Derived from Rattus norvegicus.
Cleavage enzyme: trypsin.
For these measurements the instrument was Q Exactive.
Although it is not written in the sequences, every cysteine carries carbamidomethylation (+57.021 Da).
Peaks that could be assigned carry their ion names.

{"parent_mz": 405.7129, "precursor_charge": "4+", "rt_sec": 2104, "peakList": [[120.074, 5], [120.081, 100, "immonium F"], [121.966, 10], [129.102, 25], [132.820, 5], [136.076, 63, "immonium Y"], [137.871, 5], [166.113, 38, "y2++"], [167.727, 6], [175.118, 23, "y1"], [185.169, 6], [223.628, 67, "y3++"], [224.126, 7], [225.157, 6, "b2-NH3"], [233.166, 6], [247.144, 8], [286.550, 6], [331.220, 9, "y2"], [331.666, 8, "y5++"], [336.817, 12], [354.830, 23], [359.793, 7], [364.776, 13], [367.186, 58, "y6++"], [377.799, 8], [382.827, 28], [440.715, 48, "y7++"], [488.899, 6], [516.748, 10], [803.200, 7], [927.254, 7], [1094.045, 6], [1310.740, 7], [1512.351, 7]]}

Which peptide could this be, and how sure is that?
KLFYSTFATDDRR 0.90

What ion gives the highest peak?
What appears at m/z 120.081 is immonium F, namely the immonium ion of phenylalanine.

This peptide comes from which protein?
Enoyl-CoA hydratase, mitochondrial (Echs1, P14604), residues 261 to 273.

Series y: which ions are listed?
y1, y2, y3, y5, y6 and y7.